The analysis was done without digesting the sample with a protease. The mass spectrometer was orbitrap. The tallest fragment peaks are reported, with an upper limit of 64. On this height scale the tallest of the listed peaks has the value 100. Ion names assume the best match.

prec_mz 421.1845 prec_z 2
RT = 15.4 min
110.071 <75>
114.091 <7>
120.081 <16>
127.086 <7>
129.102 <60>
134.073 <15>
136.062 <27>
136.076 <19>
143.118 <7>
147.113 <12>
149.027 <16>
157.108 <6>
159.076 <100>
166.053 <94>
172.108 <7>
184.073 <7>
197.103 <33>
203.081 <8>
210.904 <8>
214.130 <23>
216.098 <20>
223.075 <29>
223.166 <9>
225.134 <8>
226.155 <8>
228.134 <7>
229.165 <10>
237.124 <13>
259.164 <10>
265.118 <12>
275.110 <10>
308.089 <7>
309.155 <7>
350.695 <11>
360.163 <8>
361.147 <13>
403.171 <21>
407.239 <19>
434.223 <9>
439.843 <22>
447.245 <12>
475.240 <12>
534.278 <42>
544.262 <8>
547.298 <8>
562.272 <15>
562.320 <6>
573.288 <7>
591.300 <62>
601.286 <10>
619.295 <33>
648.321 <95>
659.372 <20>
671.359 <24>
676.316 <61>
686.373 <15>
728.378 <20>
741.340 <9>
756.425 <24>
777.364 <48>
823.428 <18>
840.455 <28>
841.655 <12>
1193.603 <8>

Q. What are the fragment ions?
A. 120.081 (imm(F)) | 159.076 (y2-CH4SO) | 166.053 (y1) | 197.103 (b2-NH3) | 214.130 (b2) | 216.098 (y3-CH4SO) | 223.075 (y2) | 447.245 (a5) | 475.240 (b5) | 534.278 (a6) | 544.262 (b6-H2O) | 562.272 (b6) | 591.300 (a7) | 601.286 (b7-H2O) | 619.295 (b7) | 648.321 (a8) | 676.316 (b8)

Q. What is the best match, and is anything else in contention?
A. GRFGGSGGM[+15.9949]
Chance of being right: 0.99

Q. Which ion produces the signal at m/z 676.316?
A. The peak at m/z 676.316 comes from b8, that is, the first 8 residues (GRFGGSGG), charge 1+.

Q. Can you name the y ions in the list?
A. y1 and y2.